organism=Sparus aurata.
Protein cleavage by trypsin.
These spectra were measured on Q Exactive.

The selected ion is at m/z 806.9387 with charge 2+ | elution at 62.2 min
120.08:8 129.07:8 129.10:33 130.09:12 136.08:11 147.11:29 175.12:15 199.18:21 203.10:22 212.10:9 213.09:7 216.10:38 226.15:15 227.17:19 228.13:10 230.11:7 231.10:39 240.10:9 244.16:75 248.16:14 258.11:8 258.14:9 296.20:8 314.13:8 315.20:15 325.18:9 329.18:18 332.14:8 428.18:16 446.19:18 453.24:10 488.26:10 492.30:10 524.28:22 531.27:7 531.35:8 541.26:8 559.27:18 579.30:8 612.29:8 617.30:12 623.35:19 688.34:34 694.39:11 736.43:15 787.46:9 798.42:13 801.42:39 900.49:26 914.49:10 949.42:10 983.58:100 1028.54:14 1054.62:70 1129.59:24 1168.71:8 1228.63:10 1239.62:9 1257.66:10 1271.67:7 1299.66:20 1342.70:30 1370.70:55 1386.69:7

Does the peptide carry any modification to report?
Modifications to report: none.

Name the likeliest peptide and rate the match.
LLEQTQVIAEQNAR
Certainty: very strong

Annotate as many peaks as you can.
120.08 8 ?
129.07 8 ?
129.10 33 ?
130.09 12 ?
136.08 11 ?
147.11 29 ?
175.12 15 y1
199.18 21 a2
203.10 22 ?
212.10 9 ?
213.09 7 ?
216.10 38 ?
226.15 15 ?
227.17 19 b2
228.13 10 ?
230.11 7 ?
231.10 39 ?
240.10 9 ?
244.16 75 ?
248.16 14 ?
258.11 8 ?
258.14 9 ?
296.20 8 ?
314.13 8 ?
315.20 15 ?
325.18 9 ?
329.18 18 int(TQV)
332.14 8 ?
428.18 16 ?
446.19 18 ?
453.24 10 ?
488.26 10 y4
492.30 10 ?
524.28 22 ?
531.27 7 ?
531.35 8 ?
541.26 8 ?
559.27 18 ?
579.30 8 ?
612.29 8 ?
617.30 12 y5
623.35 19 ?
688.34 34 y6
694.39 11 ?
736.43 15 ?
787.46 9 ?
798.42 13 parent-NH3++
801.42 39 y7
900.49 26 y8
914.49 10 ?
949.42 10 ?
983.58 100 ?
1028.54 14 y9
1054.62 70 ?
1129.59 24 y10
1168.71 8 ?
1228.63 10 ?
1239.62 9 ?
1257.66 10 y11
1271.67 7 ?
1299.66 20 ?
1342.70 30 ?
1370.70 55 ?
1386.69 7 y12

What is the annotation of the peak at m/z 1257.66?
The ion observed at m/z 1257.66 is y11. It represents the last 11 residues (QTQVIAEQNAR), charge 1+.

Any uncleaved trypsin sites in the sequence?
No, none.

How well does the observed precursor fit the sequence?
We calculate m/z 806.9363, so the error is +3.0 ppm.